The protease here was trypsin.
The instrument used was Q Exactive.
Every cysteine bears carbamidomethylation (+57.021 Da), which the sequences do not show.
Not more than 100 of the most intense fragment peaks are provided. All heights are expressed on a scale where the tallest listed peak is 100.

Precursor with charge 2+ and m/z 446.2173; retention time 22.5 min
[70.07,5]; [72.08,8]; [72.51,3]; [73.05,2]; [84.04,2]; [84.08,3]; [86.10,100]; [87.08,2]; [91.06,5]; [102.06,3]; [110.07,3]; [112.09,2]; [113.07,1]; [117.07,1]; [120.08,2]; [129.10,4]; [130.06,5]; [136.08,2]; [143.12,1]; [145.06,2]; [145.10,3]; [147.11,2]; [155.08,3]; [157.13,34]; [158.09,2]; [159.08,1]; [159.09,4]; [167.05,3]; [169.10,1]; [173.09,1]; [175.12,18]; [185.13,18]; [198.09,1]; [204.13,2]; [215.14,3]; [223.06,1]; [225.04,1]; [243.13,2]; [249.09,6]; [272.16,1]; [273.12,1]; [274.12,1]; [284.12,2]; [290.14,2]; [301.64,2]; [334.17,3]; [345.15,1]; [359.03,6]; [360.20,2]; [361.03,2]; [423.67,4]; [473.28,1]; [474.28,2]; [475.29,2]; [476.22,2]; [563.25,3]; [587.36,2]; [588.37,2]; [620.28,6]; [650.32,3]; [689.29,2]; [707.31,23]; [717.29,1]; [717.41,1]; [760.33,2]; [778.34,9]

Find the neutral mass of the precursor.
The neutral mass is 890.420 Da, from (m/z − 1.00728) × 2.

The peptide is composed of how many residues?
Peptide length = 8 residues.

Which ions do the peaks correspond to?
y1 (175.12), y2 (290.14), y3 (476.22), y4 (563.25), y5 (620.28), y6 (707.31), y7 (778.34), b2 (185.13), b3 (272.16), y1-NH3 (158.09), y2-NH3 (273.12), y5-H2O^2 (301.64), y6-H2O (689.29), y6-H2O^2 (345.15), y7-H2O (760.33), a2 (157.13), internal-SG-CO (117.07), internal-SG (145.06), internal-AS (159.08), internal-SW (274.12), immonium L/I (86.10), immonium R-NH3 (112.09), immonium W (159.09)

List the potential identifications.
LASGSWDR
Posterior probability: 0.99